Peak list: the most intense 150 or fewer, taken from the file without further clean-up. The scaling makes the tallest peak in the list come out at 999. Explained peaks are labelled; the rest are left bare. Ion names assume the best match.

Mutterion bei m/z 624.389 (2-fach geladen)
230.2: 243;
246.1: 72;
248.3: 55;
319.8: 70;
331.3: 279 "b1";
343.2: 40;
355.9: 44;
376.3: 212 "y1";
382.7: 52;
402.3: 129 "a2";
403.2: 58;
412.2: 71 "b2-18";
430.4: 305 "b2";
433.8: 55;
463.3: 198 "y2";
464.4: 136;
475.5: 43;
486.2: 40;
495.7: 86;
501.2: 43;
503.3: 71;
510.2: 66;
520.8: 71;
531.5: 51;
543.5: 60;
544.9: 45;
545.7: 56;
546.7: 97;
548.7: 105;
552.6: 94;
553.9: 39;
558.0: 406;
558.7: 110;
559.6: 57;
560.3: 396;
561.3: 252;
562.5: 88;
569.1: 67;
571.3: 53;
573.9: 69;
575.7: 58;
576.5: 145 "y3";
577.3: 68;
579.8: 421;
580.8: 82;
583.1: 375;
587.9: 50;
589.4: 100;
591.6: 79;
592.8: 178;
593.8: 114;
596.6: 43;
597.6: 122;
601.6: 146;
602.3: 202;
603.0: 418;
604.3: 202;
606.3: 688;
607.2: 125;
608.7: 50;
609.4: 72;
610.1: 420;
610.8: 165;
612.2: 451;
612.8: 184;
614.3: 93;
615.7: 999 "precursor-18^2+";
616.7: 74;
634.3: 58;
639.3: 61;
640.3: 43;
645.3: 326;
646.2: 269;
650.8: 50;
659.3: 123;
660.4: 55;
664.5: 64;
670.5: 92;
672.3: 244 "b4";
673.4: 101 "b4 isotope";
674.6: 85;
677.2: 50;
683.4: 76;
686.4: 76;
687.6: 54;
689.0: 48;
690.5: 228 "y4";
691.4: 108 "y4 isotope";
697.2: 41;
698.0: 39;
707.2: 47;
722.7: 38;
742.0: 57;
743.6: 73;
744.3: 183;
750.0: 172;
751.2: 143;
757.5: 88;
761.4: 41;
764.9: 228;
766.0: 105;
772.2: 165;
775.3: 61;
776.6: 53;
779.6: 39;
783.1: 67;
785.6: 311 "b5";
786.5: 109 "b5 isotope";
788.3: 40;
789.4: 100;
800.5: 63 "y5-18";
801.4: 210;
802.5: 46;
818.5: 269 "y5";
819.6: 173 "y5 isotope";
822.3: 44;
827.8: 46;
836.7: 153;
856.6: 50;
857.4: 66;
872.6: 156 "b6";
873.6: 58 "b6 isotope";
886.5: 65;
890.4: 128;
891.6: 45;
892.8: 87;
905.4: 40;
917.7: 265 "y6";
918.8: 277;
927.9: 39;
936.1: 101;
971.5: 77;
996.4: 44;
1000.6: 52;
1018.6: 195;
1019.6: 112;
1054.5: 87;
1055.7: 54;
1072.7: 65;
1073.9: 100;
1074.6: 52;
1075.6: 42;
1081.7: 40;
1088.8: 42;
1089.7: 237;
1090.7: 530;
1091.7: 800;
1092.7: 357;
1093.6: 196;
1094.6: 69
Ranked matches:
#1 (tmt)-TVQNLSK(tmt) (near certain)
Formula: C49[13C]8H100N12[15N]2O16
Intensity explained: 22%
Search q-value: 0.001
Neutral mass: 1246.763 Da
Stretches of unproven order: none

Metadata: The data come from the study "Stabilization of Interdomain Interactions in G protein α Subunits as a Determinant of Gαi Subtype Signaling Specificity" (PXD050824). The sample material stems from Homo sapiens. Proximity-labeling proteomics compared the interaction partners of the closely related G protein subunits Gαi1 and Gαi2 to explain why Gαi1 engages targets such as PDZ-RhoGEF more strongly. Labeled proteins were digested on bead, multiplexed with TMT 11-plex and fractionated, so each run mixes all conditions. Digestion enzyme: trypsin. Acquisition details: instrument Orbitrap Fusion, fragmentation CID. MS2 resolution: low (0.5 m/z tolerance).